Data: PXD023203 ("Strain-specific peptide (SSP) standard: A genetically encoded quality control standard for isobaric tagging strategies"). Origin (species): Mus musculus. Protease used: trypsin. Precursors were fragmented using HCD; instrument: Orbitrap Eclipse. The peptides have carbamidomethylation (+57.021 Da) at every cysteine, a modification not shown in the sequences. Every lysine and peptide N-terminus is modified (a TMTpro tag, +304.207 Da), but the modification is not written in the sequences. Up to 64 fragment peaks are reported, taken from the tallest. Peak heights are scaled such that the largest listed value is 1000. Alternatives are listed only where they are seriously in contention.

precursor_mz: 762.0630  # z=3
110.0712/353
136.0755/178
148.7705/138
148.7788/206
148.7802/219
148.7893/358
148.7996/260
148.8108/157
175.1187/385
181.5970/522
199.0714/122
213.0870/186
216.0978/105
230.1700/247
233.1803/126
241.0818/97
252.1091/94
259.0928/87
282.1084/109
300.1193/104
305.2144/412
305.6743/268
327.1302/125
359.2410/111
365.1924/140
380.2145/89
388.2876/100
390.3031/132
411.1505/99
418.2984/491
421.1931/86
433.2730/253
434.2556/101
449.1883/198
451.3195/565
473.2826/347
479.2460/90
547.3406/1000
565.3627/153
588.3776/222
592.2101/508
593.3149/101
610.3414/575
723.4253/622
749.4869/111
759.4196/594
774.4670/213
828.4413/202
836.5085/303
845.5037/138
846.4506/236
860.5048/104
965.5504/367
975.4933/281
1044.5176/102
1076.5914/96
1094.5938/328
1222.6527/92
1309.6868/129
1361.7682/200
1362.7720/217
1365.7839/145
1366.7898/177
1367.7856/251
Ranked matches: {"IEPDSESQEEIIHNIAR": "99%"}
PTMs: only the fixed ones
Share of listed intensity explained: 56%
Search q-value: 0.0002
Protein match: BH3-interacting domain death agonist (Bid, P70444)
Position in protein: 72-88
Protein's organism: Mus musculus
Matched peaks:
110.0712/353 <immonium H>
136.0755/178 <unassigned>
148.7705/138 <unassigned>
148.7788/206 <unassigned>
148.7802/219 <unassigned>
148.7893/358 <unassigned>
148.7996/260 <unassigned>
148.8108/157 <unassigned>
175.1187/385 <y1>
181.5970/522 <unassigned>
199.0714/122 <unassigned>
213.0870/186 <internal-PD>
216.0978/105 <internal-SQ>
230.1700/247 <unassigned>
233.1803/126 <unassigned>
241.0818/97 <internal-EE-H2O>
252.1091/94 <internal-HN>
259.0928/87 <internal-EE>
282.1084/109 <internal-PDS-H2O>
300.1193/104 <internal-PDS>
305.2144/412 <intact tag>
305.6743/268 <y5(2+)>
327.1302/125 <unassigned>
359.2410/111 <y3>
365.1924/140 <internal-IHN>
380.2145/89 <unassigned>
388.2876/100 <unassigned>
390.3031/132 <a1>
411.1505/99 <unassigned>
418.2984/491 <b1>
421.1931/86 <unassigned>
433.2730/253 <unassigned>
434.2556/101 <unassigned>
449.1883/198 <unassigned>
451.3195/565 <unassigned>
473.2826/347 <y4>
479.2460/90 <unassigned>
547.3406/1000 <b2>
565.3627/153 <unassigned>
588.3776/222 <unassigned>
592.2101/508 <unassigned>
593.3149/101 <y5-NH3>
610.3414/575 <y5>
723.4253/622 <y6>
749.4869/111 <unassigned>
759.4196/594 <b4>
774.4670/213 <unassigned>
828.4413/202 <b5-H2O>
836.5085/303 <y7>
845.5037/138 <unassigned>
846.4506/236 <b5>
860.5048/104 <unassigned>
965.5504/367 <y8>
975.4933/281 <b6>
1044.5176/102 <b7-H2O>
1076.5914/96 <y9-H2O>
1094.5938/328 <y9>
1222.6527/92 <y10>
1309.6868/129 <y11>
1361.7682/200 <unassigned>
1362.7720/217 <unassigned>
1365.7839/145 <unassigned>
1366.7898/177 <unassigned>
1367.7856/251 <unassigned>